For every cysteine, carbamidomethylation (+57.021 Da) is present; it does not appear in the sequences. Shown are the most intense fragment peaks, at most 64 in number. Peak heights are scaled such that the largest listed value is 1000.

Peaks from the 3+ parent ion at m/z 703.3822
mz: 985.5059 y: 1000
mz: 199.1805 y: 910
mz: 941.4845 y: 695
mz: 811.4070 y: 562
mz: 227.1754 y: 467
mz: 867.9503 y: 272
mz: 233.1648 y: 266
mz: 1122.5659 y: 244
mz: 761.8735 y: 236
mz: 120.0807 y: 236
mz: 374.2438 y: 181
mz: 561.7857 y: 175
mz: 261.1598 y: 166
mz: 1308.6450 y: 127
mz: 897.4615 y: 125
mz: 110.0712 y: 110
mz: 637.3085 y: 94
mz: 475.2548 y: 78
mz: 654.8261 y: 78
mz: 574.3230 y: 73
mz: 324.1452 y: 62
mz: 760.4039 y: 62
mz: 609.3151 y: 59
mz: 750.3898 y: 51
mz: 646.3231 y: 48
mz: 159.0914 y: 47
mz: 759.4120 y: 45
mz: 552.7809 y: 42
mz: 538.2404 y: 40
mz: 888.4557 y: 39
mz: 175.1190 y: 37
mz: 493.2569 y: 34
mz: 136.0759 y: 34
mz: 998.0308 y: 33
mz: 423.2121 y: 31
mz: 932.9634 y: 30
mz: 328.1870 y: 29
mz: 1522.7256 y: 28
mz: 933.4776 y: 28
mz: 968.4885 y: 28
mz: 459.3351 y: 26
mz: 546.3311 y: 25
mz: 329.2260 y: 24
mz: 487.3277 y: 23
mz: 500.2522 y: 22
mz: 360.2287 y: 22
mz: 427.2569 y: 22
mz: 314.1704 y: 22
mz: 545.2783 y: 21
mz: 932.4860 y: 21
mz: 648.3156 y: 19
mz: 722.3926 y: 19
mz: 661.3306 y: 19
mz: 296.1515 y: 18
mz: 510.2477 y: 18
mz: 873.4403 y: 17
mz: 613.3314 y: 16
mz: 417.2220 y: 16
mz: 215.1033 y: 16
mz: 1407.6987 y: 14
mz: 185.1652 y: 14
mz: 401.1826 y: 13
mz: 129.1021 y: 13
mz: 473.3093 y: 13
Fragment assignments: 175.12 y1 +R, 417.22 y3 +NQ, 545.28 y4 +Q, 646.32 y5 +T, 759.41 y6 +L, 888.46 y7 +E, 985.51 y8 +P, 493.26 y8²⁺, 1122.57 y9 +H, 561.79 y9²⁺, 1308.65 y10 +W, 654.83 y10²⁺, 761.87 y12²⁺ +DV, 811.41 y13²⁺ +V, 867.95 y14²⁺ +I, 941.48 y15²⁺ +F, 998.03 y16²⁺ +I, 227.18 b2 +LI, 374.24 b3 +F, 487.33 b4 +I, 968.49 y8-NH3, 552.78 y9-H2O²⁺, 932.49 y15-H2O²⁺, 932.96 y15-NH3²⁺, 199.18 a2, 459.34 a4, 215.10 int VD, 233.16 int IF-CO, 261.16 int IF, 296.15 int WH-CO, 314.17 int VDV, 324.15 int WH, 328.19 int IVD, 360.23 int FIV, 401.18 int DVW, 423.21 int VWH, 427.26 int IVDV, 473.31 int IFIV, 475.25 int FIVD, 500.25 int VDVW, 538.24 int DVWH, 110.07 imm. H, 120.08 imm. F, 159.09 imm. W
Top candidate: LIFIVDVWHPELTQNQR (0.99)
Mods: none | Molecular formula: C98H150N26O26 | Precursor neutral mass: 2107.125 Da

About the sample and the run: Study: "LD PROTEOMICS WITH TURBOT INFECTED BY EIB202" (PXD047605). Organism(s): Scophthalmus maximus. Conditions of this sample: material: liver lipid droplets; time: 48 hours post-injection; treatment: PBS injection (control). Cleaved with trypsin. Tandem mass spectra were obtained on Q Exactive HF by means of HCD fragmentation.